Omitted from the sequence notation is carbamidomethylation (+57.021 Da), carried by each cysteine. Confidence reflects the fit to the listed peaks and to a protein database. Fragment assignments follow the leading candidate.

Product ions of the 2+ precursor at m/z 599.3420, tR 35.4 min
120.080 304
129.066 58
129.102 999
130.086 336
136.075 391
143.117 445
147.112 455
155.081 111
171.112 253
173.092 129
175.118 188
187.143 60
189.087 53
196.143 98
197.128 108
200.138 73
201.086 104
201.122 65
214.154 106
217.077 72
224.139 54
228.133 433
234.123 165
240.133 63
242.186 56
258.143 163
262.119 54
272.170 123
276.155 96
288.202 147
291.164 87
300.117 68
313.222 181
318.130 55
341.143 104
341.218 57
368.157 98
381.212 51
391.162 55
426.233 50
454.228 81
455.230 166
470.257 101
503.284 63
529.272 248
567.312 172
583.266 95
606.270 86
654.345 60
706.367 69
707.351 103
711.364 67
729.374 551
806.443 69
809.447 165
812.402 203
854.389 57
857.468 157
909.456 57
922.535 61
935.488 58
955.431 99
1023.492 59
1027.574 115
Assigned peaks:
mz,ion
147.112,y1 +K
276.155,y2 +E
503.284,y4 +NL
729.374,y6 +PE
857.468,y7 +K
1027.574,y9 +GL
171.112,b2 +GL
228.133,b3 +G
341.218,b4 +L
809.447,b8
922.535,b9 +L
129.102,y1-H2O
130.086,y1-NH3
258.143,y2-H2O
711.364,y6-H2O
143.117,a2
200.138,a3
313.222,a4
341.143,int PEN
454.228,int PENL
583.266,int PENLE
Putative peptide: GLGLKPENLEK
ID confidence: confident
Cleavages seen: 8 of 10
Source protein: Lysophosphatidylcholine acyltransferase 1 (Lpcat1, Q3TFD2)
Organism: Mus musculus
Stretches of unproven order: G1-L2, P6-E7
Further peaks fit a co-eluting peptide: SETILSPPPEK, 2+, precursor 599.32. Ions: b3 318.130, y4 470.257, y5 567.312, y6 654.345

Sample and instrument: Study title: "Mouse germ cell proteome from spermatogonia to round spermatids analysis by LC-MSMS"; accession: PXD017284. The sample was prepared from Mus musculus. Experimental condition: material: male germ cells; fraction: fraction 1. Protease: trypsin. Acquisition: HCD on Q Exactive HF.